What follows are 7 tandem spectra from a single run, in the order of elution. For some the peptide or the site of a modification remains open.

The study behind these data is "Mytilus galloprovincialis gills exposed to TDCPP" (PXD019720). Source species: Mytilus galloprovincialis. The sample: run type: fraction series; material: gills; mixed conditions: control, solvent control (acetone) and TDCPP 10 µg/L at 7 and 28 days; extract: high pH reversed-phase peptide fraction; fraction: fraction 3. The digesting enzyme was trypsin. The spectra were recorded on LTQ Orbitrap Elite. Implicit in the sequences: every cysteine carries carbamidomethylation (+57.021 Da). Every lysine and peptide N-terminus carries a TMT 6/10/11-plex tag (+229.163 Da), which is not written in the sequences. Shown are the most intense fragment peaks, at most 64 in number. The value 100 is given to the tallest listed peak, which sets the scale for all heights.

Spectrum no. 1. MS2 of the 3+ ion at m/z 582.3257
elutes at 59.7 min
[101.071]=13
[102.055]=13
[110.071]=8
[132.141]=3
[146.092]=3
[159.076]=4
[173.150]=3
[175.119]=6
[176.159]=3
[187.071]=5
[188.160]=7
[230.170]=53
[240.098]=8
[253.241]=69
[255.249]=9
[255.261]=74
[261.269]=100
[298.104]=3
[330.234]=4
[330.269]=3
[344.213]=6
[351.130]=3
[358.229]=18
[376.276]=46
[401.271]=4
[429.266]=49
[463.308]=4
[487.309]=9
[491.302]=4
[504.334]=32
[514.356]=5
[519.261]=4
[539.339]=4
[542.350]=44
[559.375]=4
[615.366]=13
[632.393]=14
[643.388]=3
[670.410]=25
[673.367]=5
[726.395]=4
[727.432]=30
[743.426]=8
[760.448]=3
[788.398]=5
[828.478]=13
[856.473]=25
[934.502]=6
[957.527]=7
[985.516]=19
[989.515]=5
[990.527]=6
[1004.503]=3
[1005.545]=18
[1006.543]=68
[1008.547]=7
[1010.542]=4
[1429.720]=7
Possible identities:
- QALQGEEQQQK [99%]
Molecular formula: C68[13C]8H127N19[15N]2O25
Calculated mass: 1743.9521 Da
Bonds covered: 10 of 10
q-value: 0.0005
Peak identities: 376.276 = y1+ +K | 504.334 = y2+ +Q | 632.393 = y3+ +Q | 760.448 = y4+ +Q | 358.229 = b1+ +Q | 429.266 = b2+ +A | 542.350 = b3+ +L | 670.410 = b4+ +Q | 727.432 = b5+ +G | 856.473 = b6+ +E | 985.516 = b7+ +E | 487.309 = y2-NH3+ | 615.366 = y3-NH3+ | 743.426 = y4-NH3+ | 330.234 = a1+ | 401.271 = a2+ | 514.356 = a3+ | 828.478 = a6+ | 957.527 = a7+ | 101.071 = Imm-Q | 102.055 = Imm-E | 230.170 = intact tag

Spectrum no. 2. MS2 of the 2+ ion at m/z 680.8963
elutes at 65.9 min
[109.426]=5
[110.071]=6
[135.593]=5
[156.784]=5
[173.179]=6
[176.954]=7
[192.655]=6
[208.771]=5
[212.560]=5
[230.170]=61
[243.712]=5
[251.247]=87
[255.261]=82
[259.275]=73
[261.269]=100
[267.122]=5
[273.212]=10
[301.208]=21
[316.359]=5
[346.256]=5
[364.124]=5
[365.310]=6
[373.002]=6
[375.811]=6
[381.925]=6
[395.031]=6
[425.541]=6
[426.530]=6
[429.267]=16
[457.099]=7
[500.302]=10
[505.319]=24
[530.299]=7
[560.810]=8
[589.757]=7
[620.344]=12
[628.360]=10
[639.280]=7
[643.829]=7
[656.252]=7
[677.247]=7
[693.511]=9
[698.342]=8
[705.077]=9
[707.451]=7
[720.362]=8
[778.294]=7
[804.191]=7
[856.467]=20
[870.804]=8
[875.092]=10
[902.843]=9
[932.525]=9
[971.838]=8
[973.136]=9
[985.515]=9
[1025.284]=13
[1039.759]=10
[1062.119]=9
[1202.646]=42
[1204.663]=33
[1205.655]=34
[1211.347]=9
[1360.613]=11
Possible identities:
- AQAQLDEK [90%]
Molecular formula: C53[13C]8H103N13[15N]2O19
Calculated mass: 1359.7764 Da
Bonds covered: 7 of 7
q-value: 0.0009
Peak identities: 505.319 = y2+ +EK | 620.344 = y3+ +D | 932.525 = y6+ +AQL | 301.208 = b1+ +A | 429.267 = b2+ +Q | 500.302 = b3+ +A | 628.360 = b4+ +Q | 856.467 = b6+ +LD | 985.515 = b7+ +E | 273.212 = a1+ | 230.170 = intact tag

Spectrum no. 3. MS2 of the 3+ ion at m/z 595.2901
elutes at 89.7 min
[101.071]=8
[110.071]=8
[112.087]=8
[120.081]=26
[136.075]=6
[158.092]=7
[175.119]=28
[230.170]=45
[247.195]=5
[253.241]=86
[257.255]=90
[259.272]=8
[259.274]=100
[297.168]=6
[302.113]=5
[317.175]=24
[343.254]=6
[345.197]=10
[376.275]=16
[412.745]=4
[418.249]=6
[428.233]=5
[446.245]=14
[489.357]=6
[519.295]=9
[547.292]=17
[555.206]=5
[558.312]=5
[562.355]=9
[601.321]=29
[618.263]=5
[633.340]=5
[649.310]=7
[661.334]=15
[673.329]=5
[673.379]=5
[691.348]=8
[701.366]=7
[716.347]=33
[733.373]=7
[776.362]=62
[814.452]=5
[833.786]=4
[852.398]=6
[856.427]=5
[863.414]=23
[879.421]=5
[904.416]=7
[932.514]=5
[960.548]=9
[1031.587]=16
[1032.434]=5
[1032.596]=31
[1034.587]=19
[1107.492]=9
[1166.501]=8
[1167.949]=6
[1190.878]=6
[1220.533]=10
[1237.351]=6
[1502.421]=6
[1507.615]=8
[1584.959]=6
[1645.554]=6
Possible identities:
- DTTNDQFDWTRR [99%]
Molecular formula: C73[13C]4H115N22[15N]O26
Calculated mass: 1782.8488 Da
Bonds covered: 8 of 11
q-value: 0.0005
Peak identities: 175.119 = y1+ +R | 733.373 = y5+ | 345.197 = b1+ +D | 446.245 = b2+ +T | 547.292 = b3+ +T | 661.334 = b4+ +N | 776.362 = b5+ +D | 904.416 = b6+ +Q | 158.092 = y1-NH3+ | 601.321 = y4-NH3+ | 716.347 = y5-NH3+ | 863.414 = y6-NH3+ | 1220.533 = y9-NH3+ | 428.233 = b2-H2O+ | 418.249 = a2+ | 519.295 = a3+ | 633.340 = a4+ | 101.071 = Imm-Q | 112.087 = Imm-R-NH3 | 120.081 = Imm-F | 230.170 = intact tag

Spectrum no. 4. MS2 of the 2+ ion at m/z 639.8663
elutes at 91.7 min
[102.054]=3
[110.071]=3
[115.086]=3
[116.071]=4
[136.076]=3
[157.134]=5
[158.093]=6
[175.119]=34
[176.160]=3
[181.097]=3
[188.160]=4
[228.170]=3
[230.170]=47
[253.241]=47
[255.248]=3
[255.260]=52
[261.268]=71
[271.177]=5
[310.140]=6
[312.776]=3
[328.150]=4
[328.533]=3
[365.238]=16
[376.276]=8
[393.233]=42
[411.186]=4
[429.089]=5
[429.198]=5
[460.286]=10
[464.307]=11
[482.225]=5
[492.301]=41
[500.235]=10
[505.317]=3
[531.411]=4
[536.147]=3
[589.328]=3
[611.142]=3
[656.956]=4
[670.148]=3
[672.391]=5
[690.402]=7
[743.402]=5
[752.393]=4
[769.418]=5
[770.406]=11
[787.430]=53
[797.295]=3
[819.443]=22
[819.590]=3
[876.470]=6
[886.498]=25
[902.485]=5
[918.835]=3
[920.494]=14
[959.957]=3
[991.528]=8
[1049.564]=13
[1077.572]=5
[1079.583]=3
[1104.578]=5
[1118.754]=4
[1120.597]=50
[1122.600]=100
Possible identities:
- YVPTETAIR [99%]
Molecular formula: C55[13C]4H96N13[15N]O17
Calculated mass: 1277.7182 Da
Bonds covered: 7 of 8
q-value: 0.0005
Peak identities: 175.119 = y1+ +R | 460.286 = y4+ +TAI | 589.328 = y5+ +E | 787.430 = y7+ +PT | 886.498 = y8+ +V | 393.233 = b1+ +Y | 492.301 = b2+ +V | 690.402 = b4+ +PT | 819.443 = b5+ +E | 920.494 = b6+ +T | 991.528 = b7+ +A | 158.093 = y1-NH3+ | 271.177 = y2-NH3+ | 769.418 = y7-H2O+ | 770.406 = y7-NH3+ | 672.391 = b4-H2O+ | 902.485 = b6-H2O+ | 365.238 = a1+ | 464.307 = a2+ | 310.140 = internal-PTE-H2O | 328.150 = internal-PTE | 429.198 = internal-PTET | 500.235 = internal-PTETA | 102.054 = Imm-E | 136.076 = Imm-Y | 230.170 = intact tag

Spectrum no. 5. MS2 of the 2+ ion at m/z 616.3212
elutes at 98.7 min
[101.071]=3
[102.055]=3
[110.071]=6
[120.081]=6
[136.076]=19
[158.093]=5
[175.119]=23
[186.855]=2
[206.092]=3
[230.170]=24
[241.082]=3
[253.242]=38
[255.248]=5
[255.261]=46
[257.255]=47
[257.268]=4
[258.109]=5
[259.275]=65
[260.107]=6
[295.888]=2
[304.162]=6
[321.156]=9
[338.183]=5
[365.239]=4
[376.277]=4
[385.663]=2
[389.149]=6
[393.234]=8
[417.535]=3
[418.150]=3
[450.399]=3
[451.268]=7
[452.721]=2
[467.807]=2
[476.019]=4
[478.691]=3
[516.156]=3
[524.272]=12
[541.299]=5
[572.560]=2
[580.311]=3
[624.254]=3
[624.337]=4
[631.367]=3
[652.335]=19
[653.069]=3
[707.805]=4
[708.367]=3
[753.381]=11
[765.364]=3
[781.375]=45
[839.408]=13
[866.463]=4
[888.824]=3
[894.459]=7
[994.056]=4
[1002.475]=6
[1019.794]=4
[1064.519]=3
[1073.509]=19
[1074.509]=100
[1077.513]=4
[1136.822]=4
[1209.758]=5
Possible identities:
- YMQEIYR [99%]
Molecular formula: C53[13C]4H87N12[15N]O15S
Calculated mass: 1230.6270 Da
Bonds covered: 6 of 6
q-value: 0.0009
Peak identities: 175.119 = y1+ +R | 338.183 = y2+ +Y | 451.268 = y3+ +I | 580.311 = y4+ +E | 708.367 = y5+ +Q | 839.408 = y6+ +M | 393.234 = b1+ +Y | 524.272 = b2+ +M | 652.335 = b3+ +Q | 781.375 = b4+ +E | 894.459 = b5+ +I | 158.093 = y1-NH3+ | 321.156 = y2-NH3+ | 365.239 = a1+ | 624.337 = a3+ | 753.381 = a4+ | 866.463 = a5+ | 389.149 = internal-MQE | 101.071 = Imm-Q | 102.055 = Imm-E | 136.076 = Imm-Y | 230.170 = intact tag

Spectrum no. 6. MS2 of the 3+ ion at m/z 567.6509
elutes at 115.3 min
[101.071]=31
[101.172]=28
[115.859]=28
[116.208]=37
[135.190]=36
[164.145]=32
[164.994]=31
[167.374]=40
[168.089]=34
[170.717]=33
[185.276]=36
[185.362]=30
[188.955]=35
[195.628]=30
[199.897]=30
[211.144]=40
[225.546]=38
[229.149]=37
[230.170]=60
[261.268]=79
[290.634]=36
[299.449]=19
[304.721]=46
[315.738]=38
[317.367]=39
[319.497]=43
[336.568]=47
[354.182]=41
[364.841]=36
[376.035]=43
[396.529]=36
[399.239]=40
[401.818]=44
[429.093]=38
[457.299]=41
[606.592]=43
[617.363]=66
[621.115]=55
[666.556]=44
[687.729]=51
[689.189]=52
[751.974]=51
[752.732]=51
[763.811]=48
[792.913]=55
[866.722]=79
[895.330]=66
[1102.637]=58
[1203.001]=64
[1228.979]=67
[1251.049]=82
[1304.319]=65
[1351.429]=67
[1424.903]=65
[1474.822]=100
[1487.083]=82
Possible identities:
- QVPTEQATSELLR [60%]
- another sequence or form [40%]
Peak identities: 617.363 = y5+ | 457.299 = b2+ +QV | 101.071 = Imm-Q | 230.170 = intact tag

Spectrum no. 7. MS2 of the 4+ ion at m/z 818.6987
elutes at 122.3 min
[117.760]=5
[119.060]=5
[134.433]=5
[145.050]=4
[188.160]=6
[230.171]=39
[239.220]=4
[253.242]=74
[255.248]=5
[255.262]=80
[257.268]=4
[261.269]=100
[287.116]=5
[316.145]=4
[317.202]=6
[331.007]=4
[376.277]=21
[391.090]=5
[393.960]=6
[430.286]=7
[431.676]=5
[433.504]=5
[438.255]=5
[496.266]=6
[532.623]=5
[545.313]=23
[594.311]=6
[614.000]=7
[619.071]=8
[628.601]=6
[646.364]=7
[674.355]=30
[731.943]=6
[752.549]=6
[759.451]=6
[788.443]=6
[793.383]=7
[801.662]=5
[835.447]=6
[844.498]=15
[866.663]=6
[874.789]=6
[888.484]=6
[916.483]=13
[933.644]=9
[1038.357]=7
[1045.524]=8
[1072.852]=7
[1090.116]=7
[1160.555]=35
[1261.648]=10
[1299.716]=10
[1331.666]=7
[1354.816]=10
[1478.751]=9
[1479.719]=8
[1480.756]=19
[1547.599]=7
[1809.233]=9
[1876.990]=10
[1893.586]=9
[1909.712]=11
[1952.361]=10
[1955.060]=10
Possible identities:
- SLDEIEEDQSEGKYEQSLKK [90%]
Molecular formula: C131[13C]16H239N29[15N]4O49
Calculated mass: 3270.7643 Da
Bonds covered: 9 of 19
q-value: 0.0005
Peak identities: 376.277 = y1+ +K | 933.644 = y4+ +SLK | 1299.716 = y16++ | 317.202 = b1+ +S | 430.286 = b2+ +L | 545.313 = b3+ +D | 674.355 = b4+ +E | 916.483 = b6+ +IE | 1045.524 = b7+ +E | 1160.555 = b8+ +D | 646.364 = a4+ | 888.484 = a6+ | 230.171 = intact tag